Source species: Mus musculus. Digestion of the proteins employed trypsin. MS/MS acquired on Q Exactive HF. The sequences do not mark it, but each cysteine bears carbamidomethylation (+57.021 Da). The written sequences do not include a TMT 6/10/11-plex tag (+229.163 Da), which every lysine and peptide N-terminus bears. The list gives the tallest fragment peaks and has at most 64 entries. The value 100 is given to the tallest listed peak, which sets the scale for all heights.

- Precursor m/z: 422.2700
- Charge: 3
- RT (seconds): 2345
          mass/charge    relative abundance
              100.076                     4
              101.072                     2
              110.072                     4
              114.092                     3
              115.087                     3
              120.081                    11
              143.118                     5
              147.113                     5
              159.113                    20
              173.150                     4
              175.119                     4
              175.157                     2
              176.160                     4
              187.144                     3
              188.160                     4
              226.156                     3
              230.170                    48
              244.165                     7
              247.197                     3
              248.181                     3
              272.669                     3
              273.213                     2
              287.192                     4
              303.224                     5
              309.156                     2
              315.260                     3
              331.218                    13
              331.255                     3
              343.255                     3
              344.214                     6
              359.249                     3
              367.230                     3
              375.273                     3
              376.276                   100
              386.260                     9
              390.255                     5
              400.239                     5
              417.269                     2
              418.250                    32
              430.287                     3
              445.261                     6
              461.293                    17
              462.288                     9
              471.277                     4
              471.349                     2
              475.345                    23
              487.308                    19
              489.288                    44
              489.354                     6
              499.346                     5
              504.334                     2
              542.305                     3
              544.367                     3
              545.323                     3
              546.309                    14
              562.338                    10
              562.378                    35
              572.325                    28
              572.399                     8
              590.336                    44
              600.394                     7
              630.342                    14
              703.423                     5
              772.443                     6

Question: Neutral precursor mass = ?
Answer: 1263.788 Da; that is (m/z − 1.00728) times 3.

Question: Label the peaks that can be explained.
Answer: 230.17 -> cleaved tag | 303.22 -> a_1 | 331.22 -> b_1 | 359.25 -> y_1-NH3 | 376.28 -> y_1 | 390.26 -> a_2 | 400.24 -> b_2-H2O | 418.25 -> b_2 | 461.29 -> a_3 | 471.28 -> b_3-H2O | 475.35 -> y_2 | 489.29 -> b_3 | 544.37 -> y_3-H2O | 562.34 -> a_4 | 562.38 -> y_3 | 572.33 -> b_4-H2O | 590.34 -> b_4 | 703.42 -> b_5 | 772.44 -> b_6-H2O

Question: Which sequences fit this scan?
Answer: TSATLSVK (prob. 0.99)

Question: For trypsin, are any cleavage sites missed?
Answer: None.

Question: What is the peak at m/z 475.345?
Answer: Ion y_2 is the peak at m/z 475.345: the last 2 residues (VK), charge 1+.

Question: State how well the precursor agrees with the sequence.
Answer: The expected m/z is 422.2674, making the error +6.1 ppm.